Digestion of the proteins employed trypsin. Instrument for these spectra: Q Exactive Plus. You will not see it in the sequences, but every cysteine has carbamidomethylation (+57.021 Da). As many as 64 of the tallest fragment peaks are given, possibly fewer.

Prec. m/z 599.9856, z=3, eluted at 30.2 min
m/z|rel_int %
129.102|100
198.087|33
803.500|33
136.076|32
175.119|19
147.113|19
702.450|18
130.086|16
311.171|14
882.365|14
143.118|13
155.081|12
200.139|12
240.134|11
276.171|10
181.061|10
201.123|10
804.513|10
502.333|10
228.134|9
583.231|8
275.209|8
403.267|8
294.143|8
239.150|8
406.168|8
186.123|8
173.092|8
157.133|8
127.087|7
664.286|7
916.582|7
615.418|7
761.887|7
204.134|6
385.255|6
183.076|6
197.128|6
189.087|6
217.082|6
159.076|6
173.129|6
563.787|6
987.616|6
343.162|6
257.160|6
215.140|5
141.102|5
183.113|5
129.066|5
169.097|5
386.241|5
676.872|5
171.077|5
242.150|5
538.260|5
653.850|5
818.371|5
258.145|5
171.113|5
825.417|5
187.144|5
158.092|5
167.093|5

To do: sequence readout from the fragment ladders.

The precursor has m/z 599.9856 and charge 3+, which gives a neutral mass of 1796.935 Da.

Stepping through the y ions from the C-terminus, beginning from water plus a proton (19.018):
y1 147.113: +128.095 = K
y2 275.209: +128.096 = K
y3 403.267: +128.058 = Q
y4 502.333: +99.066 = V
y5 615.418: +113.085 = L/I
y6 702.450: +87.032 = S
y7 803.500: +101.050 = T
y8 916.582: +113.082 = L/I
y9 987.616: +71.034 = A
From the last y ion to the whole peptide (MH+): 810.33 = residues left unassigned

b ions: N-terminus first, starting mass one proton (1.007):
b2 276.171: +275.164 = a mass that would fit F + K
b ion 664.286: +388.115 = residues left unassigned
b ion 882.365: +218.079 = a mass that would fit A + M(+15.99), or M + S

From b 664.286, y 987.616 and the neutral mass: 147.05 = M(+15.99)

Result: [275.164][388.115]M(+15.99)ALTSLVQKK, incomplete where a mass is shown. Mass does not tell L from I, so L stands for either.

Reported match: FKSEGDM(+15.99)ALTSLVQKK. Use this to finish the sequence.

FK weighs 275.163, for the gap of 275.164.
SEGD weighs 388.123, for the gap of 388.115.
Total: 1796.934 Da calculated, 1796.935 Da from the precursor.

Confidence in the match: 99%
Matched peaks:
- y1-H2O, 129.102
- y7, 803.500
- y1, 147.113
- y6, 702.450
- y1-NH3, 130.086
- b8, 882.365
- b2, 276.171
- y4, 502.333
- y2, 275.209
- y3, 403.267
- b7++, 406.168
- b6, 664.286
- y8, 916.582
- y5, 615.418
- y14++, 761.887
- y3-H2O, 385.255
- y9, 987.616
- y3-NH3, 386.241
- y12++, 653.850
- b8-CH4SO, 818.371